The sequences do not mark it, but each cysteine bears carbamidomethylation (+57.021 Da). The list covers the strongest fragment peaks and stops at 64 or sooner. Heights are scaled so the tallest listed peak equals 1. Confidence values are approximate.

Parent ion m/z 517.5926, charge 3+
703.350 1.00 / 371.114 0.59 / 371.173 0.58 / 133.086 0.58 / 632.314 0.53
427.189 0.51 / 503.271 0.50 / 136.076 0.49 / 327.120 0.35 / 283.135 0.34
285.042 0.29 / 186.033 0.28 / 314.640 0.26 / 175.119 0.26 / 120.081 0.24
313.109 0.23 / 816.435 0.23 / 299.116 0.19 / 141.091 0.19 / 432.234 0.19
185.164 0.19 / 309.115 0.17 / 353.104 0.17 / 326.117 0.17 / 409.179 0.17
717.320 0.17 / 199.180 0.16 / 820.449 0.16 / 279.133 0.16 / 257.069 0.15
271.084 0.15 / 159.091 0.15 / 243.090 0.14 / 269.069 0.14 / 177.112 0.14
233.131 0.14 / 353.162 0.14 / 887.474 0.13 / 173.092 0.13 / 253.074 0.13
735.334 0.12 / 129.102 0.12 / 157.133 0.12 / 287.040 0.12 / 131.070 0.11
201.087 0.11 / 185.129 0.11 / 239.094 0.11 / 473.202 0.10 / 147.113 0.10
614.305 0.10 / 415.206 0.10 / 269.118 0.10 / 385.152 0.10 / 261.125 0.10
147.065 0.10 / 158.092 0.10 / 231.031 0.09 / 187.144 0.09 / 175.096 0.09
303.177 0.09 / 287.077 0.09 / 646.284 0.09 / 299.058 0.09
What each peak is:
ion	m/z
y6+	703.350
y5+	632.314
y4+	503.271
y1+	175.119
y7+	816.435
y3+	432.234
b7-H2O+	717.320
immonium W	159.091
a2+	233.131
y8+	887.474
b7+	735.334
y5-H2O+	614.305
y3-NH3+	415.206
b2+	261.125
y1-NH3+	158.092
b6-H2O+	646.284
Suggested sequence: M[Oxidation]LSNTTAIAEAWAR (confidence 0.99)
Theoretical neutral mass: 1549.7559 Da
Precursor error: +0.1 ppm
Backbone bonds with an ion: 8 of 13
Residues whose order the peaks leave open: M1-L2, S3-T6, W12-A13

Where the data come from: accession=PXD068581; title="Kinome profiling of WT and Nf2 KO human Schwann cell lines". Taxon: Homo sapiens. The sample: strain: hTERT ipn02.3 2lambda Schwann cell line; material: cultured Schwann cells; genotype: NF2 knockout; clone: NF2 knockout clone 3; medium: DMEM with 10% fetal bovine serum; extract: multiplexed kinase inhibitor bead (MIB) enrichment. Protease used: trypsin. How were the spectra acquired? On Q Exactive HF, using HCD.